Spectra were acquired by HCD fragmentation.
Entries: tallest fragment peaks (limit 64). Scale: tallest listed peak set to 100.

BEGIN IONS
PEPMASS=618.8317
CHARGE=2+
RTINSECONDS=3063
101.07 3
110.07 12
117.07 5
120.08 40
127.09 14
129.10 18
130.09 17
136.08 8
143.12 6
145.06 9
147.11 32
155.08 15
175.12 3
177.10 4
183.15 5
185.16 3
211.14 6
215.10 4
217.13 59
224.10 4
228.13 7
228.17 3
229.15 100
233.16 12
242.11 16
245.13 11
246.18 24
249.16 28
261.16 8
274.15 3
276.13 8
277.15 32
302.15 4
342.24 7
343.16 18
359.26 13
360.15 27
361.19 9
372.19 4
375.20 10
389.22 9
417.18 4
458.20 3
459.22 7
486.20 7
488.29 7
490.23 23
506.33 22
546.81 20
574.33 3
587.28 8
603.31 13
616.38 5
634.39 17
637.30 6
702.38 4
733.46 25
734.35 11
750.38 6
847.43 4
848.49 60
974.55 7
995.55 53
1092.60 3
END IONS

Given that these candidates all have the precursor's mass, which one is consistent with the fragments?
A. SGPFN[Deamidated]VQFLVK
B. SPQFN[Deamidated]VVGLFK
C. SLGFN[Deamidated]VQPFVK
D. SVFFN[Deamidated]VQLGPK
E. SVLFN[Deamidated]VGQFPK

A, sequence SGPFN[Deamidated]VQFLVK.

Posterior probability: 99%
Fragment matches:
101.07: imm(Q)
117.07: a2
120.08: imm(F)
127.09: internal-GP-CO
129.10: y1-H2O
130.09: y1-NH3
145.06: b2
147.11: y1
155.08: internal-GP
215.10: internal-N[Deamidated]V
217.13: internal-PF-CO
224.10: b3-H2O
228.13: internal-VQ
228.17: y2-H2O
229.15: y2-NH3
233.16: internal-FL-CO
242.11: b3
245.13: internal-PF
246.18: y2
261.16: internal-FL
276.13: internal-QF
302.15: internal-GPF
342.24: y3-NH3
343.16: internal-N[Deamidated]VQ
359.26: y3
360.15: internal-PFN[Deamidated]
375.20: internal-VQF
389.22: internal-QFL
417.18: internal-GPFN[Deamidated]
459.22: internal-PFN[Deamidated]V
486.20: b5-H2O
488.29: internal-VQFL
490.23: internal-FN[Deamidated]VQ
506.33: y4
546.81: y9^2
587.28: internal-PFN[Deamidated]VQ
634.39: y5
733.46: y6
734.35: internal-PFN[Deamidated]VQF
848.49: y7
995.55: y8
1092.60: y9